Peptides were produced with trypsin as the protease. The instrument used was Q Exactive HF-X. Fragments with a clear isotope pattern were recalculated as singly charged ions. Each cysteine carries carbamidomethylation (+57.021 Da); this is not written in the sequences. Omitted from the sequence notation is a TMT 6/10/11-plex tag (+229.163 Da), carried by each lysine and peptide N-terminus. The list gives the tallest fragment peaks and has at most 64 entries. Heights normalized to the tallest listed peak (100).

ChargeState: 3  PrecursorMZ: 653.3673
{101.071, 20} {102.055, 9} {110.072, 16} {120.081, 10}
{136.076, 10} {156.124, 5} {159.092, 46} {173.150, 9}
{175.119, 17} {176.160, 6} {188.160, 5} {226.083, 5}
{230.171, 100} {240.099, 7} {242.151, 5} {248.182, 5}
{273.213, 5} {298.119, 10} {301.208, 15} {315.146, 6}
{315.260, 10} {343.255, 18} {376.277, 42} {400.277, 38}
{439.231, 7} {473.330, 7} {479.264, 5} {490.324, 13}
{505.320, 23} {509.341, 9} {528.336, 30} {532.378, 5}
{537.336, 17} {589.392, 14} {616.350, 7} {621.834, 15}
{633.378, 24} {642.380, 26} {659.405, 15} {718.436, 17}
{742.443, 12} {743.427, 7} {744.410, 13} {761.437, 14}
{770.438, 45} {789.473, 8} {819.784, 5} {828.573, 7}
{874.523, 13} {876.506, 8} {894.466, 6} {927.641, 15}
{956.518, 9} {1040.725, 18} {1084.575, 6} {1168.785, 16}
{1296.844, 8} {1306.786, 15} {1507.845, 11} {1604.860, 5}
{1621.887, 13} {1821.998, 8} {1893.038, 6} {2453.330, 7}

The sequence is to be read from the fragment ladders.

From precursor m/z 653.3673 and charge 3+, the neutral mass comes to 1957.080 Da.

y ladder (C-terminus first), start = water + proton (19.018):
y1 376.277: +357.259 = K(+229.16)
y2 505.320: +129.043 = E
y3 633.378: +128.058 = Q
y4 761.437: +128.059 = Q
y5 874.523: +113.086 = L/I
From the final y ion to the whole peptide (MH+): 1083.56 = a gap (residues unknown)

From a start of one proton (1.007), the b ions read from the N-terminal end:
b1 301.208: +300.201 = A with the terminal +229.16
b2 400.277: +99.069 = V
b3 528.336: +128.059 = Q
b4 642.380: +114.044 = N
b5 770.438: +128.058 = Q
b6 956.518: +186.080 = W
b7 1084.575: +128.057 = Q

With a calculated mass of 1957.079 Da, AVQNQWQLQQEK is the matched peptide. The masses do not tell L from I, so that choice is not read from the ladders.

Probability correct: 99%
Fragment annotation:
- 376.28: y1
- 505.32: y2
- 633.38: y3
- 761.44: y4
- 874.52: y5
- 301.21: b1
- 400.28: b2
- 528.34: b3
- 642.38: b4
- 770.44: b5
- 956.52: b6
- 1084.58: b7
- 616.35: y3-NH3
- 743.43: y4-H2O
- 744.41: y4-NH3
- 273.21: a1
- 742.44: a5
- 101.07: imm. Q
- 102.06: imm. E
- 159.09: imm. W
- 230.17: whole tag